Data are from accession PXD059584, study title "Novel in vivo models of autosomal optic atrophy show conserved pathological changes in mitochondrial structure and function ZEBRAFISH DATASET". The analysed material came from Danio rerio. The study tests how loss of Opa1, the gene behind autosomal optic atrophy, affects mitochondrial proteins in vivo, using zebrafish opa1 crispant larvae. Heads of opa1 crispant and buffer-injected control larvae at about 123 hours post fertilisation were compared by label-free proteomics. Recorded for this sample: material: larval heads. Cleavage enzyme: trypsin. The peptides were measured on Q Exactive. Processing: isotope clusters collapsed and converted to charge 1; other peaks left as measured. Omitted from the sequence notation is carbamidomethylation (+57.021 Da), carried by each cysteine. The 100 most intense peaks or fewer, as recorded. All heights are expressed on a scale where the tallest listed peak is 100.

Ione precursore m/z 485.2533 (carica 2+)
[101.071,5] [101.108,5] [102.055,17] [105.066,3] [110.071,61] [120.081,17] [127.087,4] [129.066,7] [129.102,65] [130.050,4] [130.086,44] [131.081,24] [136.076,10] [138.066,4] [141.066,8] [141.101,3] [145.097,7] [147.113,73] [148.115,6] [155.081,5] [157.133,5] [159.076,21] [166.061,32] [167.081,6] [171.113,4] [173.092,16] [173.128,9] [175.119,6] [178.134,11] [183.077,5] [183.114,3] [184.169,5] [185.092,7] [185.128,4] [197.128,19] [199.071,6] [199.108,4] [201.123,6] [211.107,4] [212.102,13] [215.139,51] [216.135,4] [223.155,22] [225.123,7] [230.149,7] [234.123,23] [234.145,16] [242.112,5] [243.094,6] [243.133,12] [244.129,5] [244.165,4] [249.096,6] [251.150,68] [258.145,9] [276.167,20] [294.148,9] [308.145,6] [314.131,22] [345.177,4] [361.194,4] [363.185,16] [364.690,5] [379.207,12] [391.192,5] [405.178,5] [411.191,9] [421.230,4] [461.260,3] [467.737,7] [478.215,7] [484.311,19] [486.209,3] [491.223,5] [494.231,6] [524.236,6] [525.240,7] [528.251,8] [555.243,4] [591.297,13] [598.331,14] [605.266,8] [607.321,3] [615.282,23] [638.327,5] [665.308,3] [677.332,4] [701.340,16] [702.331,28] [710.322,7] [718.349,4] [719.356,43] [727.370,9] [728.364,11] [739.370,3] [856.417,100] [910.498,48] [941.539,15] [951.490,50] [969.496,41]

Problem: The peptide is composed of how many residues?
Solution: It has 8 residues.

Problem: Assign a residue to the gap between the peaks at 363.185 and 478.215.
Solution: The separation is 115.030, consistent with aspartate (D) at residue mass 115.027.

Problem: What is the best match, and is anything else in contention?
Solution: LHQLDSEK - highly likely

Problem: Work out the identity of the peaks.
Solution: 101.071 = imm. Q, 101.108 = imm. K, 102.055 = imm. E, 110.071 = imm. H, 129.102 = y1-H2O, 130.086 = y1-NH3, 147.113 = y1, 148.115 = y1 13C, 223.155 = a2, 251.150 = b2, 258.145 = y2-H2O, 345.177 = y3-H2O, 361.194 = b3-H2O, 363.185 = y3, 379.207 = b3, 478.215 = y4, 591.297 = y5, 607.321 = b5, 677.332 = b6-NH3, 701.340 = y6-H2O, 702.331 = y6-NH3, 719.356 = y6, 856.417 = y7, 969.496 = precursor

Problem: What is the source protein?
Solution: Tripeptidyl-peptidase 2 (tpp2, R4GDQ0), residues 1074 to 1081.

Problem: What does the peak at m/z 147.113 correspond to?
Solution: The ion y1 gives the peak at m/z 147.113; it corresponds to the last residue (K), charge 1+.